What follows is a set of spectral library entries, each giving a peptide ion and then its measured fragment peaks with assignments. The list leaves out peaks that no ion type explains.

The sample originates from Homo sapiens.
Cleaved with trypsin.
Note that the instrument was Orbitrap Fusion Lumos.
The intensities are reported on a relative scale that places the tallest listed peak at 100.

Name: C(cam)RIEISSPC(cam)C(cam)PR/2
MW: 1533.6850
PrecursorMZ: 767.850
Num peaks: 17
175.119 28 y1+
255.145 42 y2-NH3+
272.173 35 y2+
300.113 75 b2-NH3+
317.140 27 b2+
415.178 25 y3-NH3+
542.240 24 b4-NH3+
559.269 35 b4+
689.290 26 y5+
758.851 61 parent-H2O++
759.354 100 parent-H2O++ 13C
776.330 32 y6+
846.422 59 b7+
863.353 65 y7+
976.437 63 y8+
1105.486 66 y9+
1218.570 51 y10+
Estimated probability: 0.99

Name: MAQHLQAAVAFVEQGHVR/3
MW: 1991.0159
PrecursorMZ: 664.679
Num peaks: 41
101.071 8 immonium Q
102.055 16 immonium E
104.053 7 immonium M
110.072 13 immonium H
120.081 50 immonium F
175.120 16 y1+
209.141 16 int HV-CO
219.150 9 int FV-CO
237.135 15 int HV
247.145 7 int FV
354.187 9 y6-H2O++
363.189 7 y6++
390.696 11 b7++
411.250 12 y3+
412.724 25 y7++
426.215 26 b8++
468.205 9 b4+
468.271 32 y4+
475.749 25 b9++
486.262 10 y8++
511.269 19 b10++
521.777 10 y9++
579.306 8 y5-NH3+
581.287 15 b5+
596.331 38 y5+
697.374 7 y13-H2O++
708.351 7 y6-NH3+
709.346 15 b6+
725.374 100 y6+
780.387 21 b7+
807.421 7 y7-NH3+
824.441 67 y7+
831.456 7 y15++
851.425 70 b8+
922.498 7 a9+
950.491 36 b9+
971.511 68 y8+
1021.531 51 b10+
1042.550 46 y9+
1141.607 12 y10+
1168.604 16 b11+
Estimated probability: 0.99